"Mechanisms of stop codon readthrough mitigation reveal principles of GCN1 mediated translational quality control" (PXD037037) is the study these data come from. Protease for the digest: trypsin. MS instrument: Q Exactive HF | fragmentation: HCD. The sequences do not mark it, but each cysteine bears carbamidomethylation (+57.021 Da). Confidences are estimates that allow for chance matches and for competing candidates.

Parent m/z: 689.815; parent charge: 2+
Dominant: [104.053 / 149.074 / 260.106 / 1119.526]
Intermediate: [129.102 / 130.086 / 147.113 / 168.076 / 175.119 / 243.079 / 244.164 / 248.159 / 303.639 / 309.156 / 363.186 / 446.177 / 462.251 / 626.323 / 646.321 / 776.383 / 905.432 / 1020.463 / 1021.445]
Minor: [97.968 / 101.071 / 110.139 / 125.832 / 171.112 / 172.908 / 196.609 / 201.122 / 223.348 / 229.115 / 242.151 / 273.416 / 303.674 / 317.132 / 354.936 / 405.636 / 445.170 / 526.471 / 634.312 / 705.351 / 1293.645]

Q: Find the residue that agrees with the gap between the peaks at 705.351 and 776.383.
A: Observed 71.032, residue mass 71.037, matched to alanine (A).

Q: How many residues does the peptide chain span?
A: It has 12 residues.

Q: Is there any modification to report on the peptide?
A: Negative.

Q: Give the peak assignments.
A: {"imm Q": 101.07, "imm M": 104.05, "y1-H2O": 129.10, "y1-NH3": 130.09, "y1": 147.11, "b2-NH3": 243.08, "b2": 260.11, "y5": 634.31, "y6": 705.35, "y7": 776.38, "y8": 905.43, "y9": 1020.46, "y10": 1119.53}

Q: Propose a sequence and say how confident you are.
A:
  MQVDEAASREDK - 99%

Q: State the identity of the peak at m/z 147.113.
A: m/z: 147.113 | Ion: y1 | Description: the last residue (K), charge 1+

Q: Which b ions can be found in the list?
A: b2.

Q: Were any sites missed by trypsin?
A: 1 in total, after R9.

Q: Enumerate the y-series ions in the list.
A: y1, y5, y6, y7, y8, y9 and y10.